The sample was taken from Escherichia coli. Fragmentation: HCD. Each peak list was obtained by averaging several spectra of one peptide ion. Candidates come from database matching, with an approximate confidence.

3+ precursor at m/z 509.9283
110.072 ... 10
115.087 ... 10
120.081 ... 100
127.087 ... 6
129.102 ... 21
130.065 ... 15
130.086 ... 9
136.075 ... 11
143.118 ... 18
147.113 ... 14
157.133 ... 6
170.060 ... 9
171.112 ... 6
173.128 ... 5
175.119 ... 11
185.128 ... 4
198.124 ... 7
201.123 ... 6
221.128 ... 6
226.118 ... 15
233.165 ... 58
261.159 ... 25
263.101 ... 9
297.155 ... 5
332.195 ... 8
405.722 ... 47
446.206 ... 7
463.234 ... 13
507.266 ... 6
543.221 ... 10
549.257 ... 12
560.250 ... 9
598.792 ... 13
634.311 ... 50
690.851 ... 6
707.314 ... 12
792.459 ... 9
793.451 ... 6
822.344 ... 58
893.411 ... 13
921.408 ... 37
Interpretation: FLAVGDDFRFGAGR [99%]
Modified residues: none; Matched intensity: 56%; Bond coverage: 8 of 13; Protein: Bifunctional riboflavin kinase/FMN adenylyltransferase (ribF, P0AG40); Taxon: Escherichia coli; Residues whose order the peaks leave open: G5-D6, F8-R9, F10-G13
Peak assignments:
110.072 ... 10 = unknown
115.087 ... 10 = unknown
120.081 ... 100 = immonium F
127.087 ... 6 = unknown
129.102 ... 21 = unknown
130.065 ... 15 = unknown
130.086 ... 9 = unknown
136.075 ... 11 = unknown
143.118 ... 18 = internal AV-CO
147.113 ... 14 = unknown
157.133 ... 6 = internal LA-CO
170.060 ... 9 = unknown
171.112 ... 6 = internal AV
173.128 ... 5 = unknown
175.119 ... 11 = y1
185.128 ... 4 = internal LA
198.124 ... 7 = unknown
201.123 ... 6 = unknown
221.128 ... 6 = unknown
226.118 ... 15 = unknown
233.165 ... 58 = a2
261.159 ... 25 = b2
263.101 ... 9 = internal DF
297.155 ... 5 = unknown
332.195 ... 8 = b3
405.722 ... 47 = y7++
446.206 ... 7 = unknown
463.234 ... 13 = y8++
507.266 ... 6 = y5
543.221 ... 10 = unknown
549.257 ... 12 = y10++
560.250 ... 9 = unknown
598.792 ... 13 = y11++
634.311 ... 50 = y12++
690.851 ... 6 = y13++
707.314 ... 12 = unknown
792.459 ... 9 = unknown
793.451 ... 6 = unknown
822.344 ... 58 = unknown
893.411 ... 13 = unknown
921.408 ... 37 = unknown